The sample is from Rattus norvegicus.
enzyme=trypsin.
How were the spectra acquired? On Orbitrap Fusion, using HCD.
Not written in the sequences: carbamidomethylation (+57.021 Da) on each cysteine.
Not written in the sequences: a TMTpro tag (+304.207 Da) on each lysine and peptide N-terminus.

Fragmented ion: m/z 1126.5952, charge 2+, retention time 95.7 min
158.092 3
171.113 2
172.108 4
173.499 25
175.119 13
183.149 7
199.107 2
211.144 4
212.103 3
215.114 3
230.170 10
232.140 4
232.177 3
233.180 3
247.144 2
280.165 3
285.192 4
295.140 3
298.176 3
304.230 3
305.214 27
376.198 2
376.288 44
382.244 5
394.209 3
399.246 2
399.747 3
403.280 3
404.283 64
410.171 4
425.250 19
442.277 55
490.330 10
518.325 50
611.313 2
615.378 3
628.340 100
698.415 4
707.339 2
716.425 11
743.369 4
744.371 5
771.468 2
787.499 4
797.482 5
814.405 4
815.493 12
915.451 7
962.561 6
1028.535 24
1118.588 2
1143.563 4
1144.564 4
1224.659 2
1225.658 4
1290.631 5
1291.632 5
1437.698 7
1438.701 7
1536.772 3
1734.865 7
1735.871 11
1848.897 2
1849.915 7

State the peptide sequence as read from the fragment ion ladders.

At charge 2+, a precursor m/z of 1126.5952 gives a neutral mass of 2251.176 Da.

y ladder as read from the C-terminus, with water plus a proton (19.018) as the base:
y1 175.119: +156.101 = R
y2 232.140: +57.021 = G
y4 442.277: +210.137 = possibly L/I + P
y ion 628.340: +186.063 = possibly W, or A + D, or E + G
y ion 743.369: +115.029 = D
y ion 814.405: +71.036 = A
y ion 915.451: +101.046 = T
y ion 1028.535: +113.084 = L/I
y ion 1143.563: +115.028 = D
y ion 1290.631: +147.068 = F
y ion 1437.698: +147.067 = F
y ion 1536.772: +99.074 = V
y ion 1734.865: +198.093 = possibly P + T
y ion 1848.897: +114.032 = N
MH+ - last y ion: 403.29 = V with the terminal +304.21

b-ion series, N-terminus onward, starting at 1.007 (a proton):
b1 404.283: +403.276 = V with the terminal +304.21
b2 518.325: +114.042 = N
b3 615.378: +97.053 = P
b4 716.425: +101.047 = T
b5 815.493: +99.068 = V
b6 962.561: +147.068 = F
b8 1224.659: +262.098 = possibly D + F, or M + M

Reading, N- to C-terminus: VNPTVFFDLTAD[gap 186.063][gap 210.137]GR (unresolved stretches are given as masses). Leu and Ile weigh the same, so both are written L.

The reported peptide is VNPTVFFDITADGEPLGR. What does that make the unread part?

186.063 = GE (calculated 186.064)
210.137 = PL (calculated 210.137)
Peptide mass: 2251.181 Da (calculated).

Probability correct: 99%
Fragment annotation: {"158.092": "y1-NH3", "171.113": "internal LG", "175.119": "y1", "183.149": "internal PL-CO", "199.107": "internal PT", "211.144": "internal PL", "212.103": "internal NP", "215.114": "y2-NH3", "232.140": "y2", "247.144": "internal VF", "280.165": "internal PTV-H2O", "298.176": "internal PTV", "305.214": "intact tag", "376.288": "a1", "404.283": "b1", "410.171": "internal FFD", "425.250": "y4-NH3", "442.277": "y4", "490.330": "a2", "518.325": "b2", "611.313": "y6-NH3", "615.378": "b3", "628.340": "y6", "698.415": "b4-H2O", "707.339": "internal PTVFFD", "716.425": "b4", "743.369": "y7", "787.499": "a5", "797.482": "b5-H2O", "814.405": "y8", "815.493": "b5", "915.451": "y9", "962.561": "b6", "1028.535": "y10", "1143.563": "y11", "1144.564": "y11 13C", "1224.659": "b8", "1290.631": "y12", "1291.632": "y12 13C", "1437.698": "y13", "1438.701": "y13 13C", "1536.772": "y14", "1734.865": "y16", "1735.871": "y16 13C", "1848.897": "y17"}